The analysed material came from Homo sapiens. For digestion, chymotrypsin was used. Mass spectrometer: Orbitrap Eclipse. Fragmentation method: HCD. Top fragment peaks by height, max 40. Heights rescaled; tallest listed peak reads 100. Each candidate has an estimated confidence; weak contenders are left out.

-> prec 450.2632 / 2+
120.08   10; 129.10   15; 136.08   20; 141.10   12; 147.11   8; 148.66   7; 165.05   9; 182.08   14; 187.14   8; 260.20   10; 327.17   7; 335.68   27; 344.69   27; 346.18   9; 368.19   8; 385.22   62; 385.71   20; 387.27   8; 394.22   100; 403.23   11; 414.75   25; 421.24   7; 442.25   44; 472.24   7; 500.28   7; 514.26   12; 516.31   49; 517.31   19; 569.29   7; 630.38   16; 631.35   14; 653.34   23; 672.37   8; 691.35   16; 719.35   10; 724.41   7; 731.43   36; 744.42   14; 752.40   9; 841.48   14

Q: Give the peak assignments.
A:
y(1)	147.11
y(2)	260.20
y(5)	630.38
y(6)	731.43
y(7)^2	414.75
y(1)-H2O	129.10
y(4)-NH3	500.28
a(2)	141.10

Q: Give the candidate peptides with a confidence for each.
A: APTIQEIK
How sure: 99%

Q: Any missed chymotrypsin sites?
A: No site was missed.